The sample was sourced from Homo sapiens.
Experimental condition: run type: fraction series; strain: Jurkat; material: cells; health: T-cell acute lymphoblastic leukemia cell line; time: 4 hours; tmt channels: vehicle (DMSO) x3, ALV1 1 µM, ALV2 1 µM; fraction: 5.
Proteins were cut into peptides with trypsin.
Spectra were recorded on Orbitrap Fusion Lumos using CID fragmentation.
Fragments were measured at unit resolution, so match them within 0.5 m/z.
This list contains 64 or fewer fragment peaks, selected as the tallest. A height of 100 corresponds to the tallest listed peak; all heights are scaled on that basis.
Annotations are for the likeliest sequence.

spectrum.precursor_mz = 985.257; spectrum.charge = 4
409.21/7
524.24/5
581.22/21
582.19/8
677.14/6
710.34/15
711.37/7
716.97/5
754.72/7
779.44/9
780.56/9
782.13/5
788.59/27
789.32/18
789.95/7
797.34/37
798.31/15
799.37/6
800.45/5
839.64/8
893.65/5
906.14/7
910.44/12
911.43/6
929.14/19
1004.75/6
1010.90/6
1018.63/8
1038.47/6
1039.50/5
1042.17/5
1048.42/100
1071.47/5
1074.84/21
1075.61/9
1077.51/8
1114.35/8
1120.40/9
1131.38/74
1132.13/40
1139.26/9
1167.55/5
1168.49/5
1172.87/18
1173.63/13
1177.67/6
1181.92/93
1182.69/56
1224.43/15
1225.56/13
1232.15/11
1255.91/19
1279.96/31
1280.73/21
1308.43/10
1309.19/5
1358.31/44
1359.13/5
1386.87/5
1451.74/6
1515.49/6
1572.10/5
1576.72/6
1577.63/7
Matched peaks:
* 409.21 = y3
* 524.24 = y4
* 581.22 = y5
* 710.34 = y6
* 797.34 = y7
* 910.44 = y8
* 1038.47 = y9
* 1167.55 = y10
* 1224.43 = y11
* 1576.72 = y15
* 789.32 = y15^2
* 839.64 = y16^2
* 780.56 = y22^3
* 1074.84 = b16^2
* 1131.38 = b17^2
* 1181.92 = b18^2
* 1279.96 = b20^2
* 1308.43 = b21^2
* 1172.87 = b18-H2O^2
* 582.19 = y5 isotope
* 711.37 = y6 isotope
* 798.31 = y7 isotope
* 911.43 = y8 isotope
* 1225.56 = y11 isotope
Proposed peptides:
1. [TMT6plex]-IQLQQQQQQSC[Carbamidomethyl]QHLGLLTPVGVGEQLSEGDYAR (prob. 90%)
Mods: a TMT 6/10/11-plex tag on the N-terminus and carbamidomethylation on C11; Molecular formula: C165[13C]4H274N49[15N]O56S; Calculated monoisotopic mass: 3936.9955 Da; Matched intensity: 46%; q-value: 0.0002; Neutral mass: 3936.999 Da; Stretches of unproven order: I1-C11, Q12-L16, P19-V20, Y31-R33